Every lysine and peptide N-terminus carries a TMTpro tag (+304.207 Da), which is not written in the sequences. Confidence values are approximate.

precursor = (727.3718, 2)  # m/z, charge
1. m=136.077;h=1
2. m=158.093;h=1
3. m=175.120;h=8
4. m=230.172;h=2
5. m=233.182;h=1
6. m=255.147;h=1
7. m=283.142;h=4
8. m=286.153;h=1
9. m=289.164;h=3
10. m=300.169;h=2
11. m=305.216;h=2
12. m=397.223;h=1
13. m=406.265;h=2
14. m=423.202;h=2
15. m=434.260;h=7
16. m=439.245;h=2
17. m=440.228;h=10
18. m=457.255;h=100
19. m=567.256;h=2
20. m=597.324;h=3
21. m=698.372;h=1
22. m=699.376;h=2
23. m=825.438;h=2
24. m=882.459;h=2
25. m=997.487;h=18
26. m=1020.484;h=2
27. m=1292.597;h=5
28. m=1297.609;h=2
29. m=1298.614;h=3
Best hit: EYEVGDPGQR
Conf.: 0.99
Modifications: only the fixed ones
Chemical formula: C56[13C]7H97N15[15N]2O22
Intensity explained: 87%
Backbone bonds with an ion: 6 of 9
Protein: AT-rich interactive domain-containing protein 1A (Arid1a, A2BH40)
Position in protein: 1734-1743
Protein's organism: Mus musculus
Fragment ions:
457.255,y4
997.487,b6
440.228,y4-NH3
175.120,y1
434.260,b1
283.142,PGQ internal
597.324,b2
825.438,b4
305.216,cleaved tag
882.459,b5
439.245,y4-H2O
1020.484,y9
406.265,a1
698.372,a3
158.093,y1-NH3
286.153,y2-NH3
136.077,imm(Y)

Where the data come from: This sample is of Mus musculus origin. The study examines how protein solubility changes in the mouse hippocampus during aging, profiling soluble and insoluble protein fractions. Samples from different ages and fractions were labelled with 18-plex TMT, pooled, and fractionated by basic pH reverse phase chromatography, so each run holds all conditions. Sample details: run type: fraction series; material: hippocampus; fraction: 10. enzyme=trypsin. Which instrument and fragmentation? Orbitrap Exploris 480 and HCD.